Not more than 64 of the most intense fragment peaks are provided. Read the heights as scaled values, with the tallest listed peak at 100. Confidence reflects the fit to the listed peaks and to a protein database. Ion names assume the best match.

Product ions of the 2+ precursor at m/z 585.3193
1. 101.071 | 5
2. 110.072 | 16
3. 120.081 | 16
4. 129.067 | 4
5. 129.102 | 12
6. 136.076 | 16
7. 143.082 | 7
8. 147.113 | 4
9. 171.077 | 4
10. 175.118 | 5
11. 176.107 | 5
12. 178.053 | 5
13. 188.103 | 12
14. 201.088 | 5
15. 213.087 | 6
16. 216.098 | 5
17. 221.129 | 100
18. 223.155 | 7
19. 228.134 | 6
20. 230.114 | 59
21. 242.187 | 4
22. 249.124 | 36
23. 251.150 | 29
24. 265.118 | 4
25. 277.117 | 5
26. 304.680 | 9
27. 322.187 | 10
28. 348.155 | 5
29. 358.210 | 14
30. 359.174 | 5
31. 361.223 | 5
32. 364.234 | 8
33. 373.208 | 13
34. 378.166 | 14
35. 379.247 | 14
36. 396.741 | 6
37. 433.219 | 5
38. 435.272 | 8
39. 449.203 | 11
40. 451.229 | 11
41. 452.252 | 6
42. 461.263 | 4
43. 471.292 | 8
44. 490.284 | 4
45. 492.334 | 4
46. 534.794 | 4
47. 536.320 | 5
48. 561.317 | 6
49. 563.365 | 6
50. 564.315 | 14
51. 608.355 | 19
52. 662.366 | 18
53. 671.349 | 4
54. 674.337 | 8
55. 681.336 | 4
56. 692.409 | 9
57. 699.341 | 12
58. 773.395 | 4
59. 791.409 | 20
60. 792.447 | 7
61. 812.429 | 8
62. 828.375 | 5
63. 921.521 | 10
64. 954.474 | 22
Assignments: y2 +PN at 230.114; y3 +K at 358.210; y4 +L at 471.292; y5 +H at 608.355; y5 2+ at 304.680; y6 2+ +L at 361.223; y7 2+ +A at 396.741; y8 +E at 921.521; y8 2+ at 461.263; y9 2+ +F at 534.794; b2 +TF at 249.124; b3 +E at 378.166; b4 +A at 449.203; b6 +LH at 699.341; b7 +L at 812.429; y2-NH3 at 213.087; y8-H2O 2+ at 452.252; b6-H2O at 681.336; a2 at 221.129; a6 at 671.349; int EA at 201.088; int LH-CO at 223.155; int LK at 242.187; int LH at 251.150; int FE at 277.117; int ALH at 322.187; int FEA at 348.155; int LHL at 364.234; int HLK at 379.247; int ALHL at 435.272; int EALH at 451.229; imm. H at 110.072; imm. F at 120.081
Sequences that fit:
- TFEALHLKPN 99%
Error: -0.0 ppm
Intensity explained: 66%
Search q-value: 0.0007
Order not shown by the fragments: P9-N10

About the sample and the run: The digesting enzyme was trypsin. Measured on Q Exactive (HCD).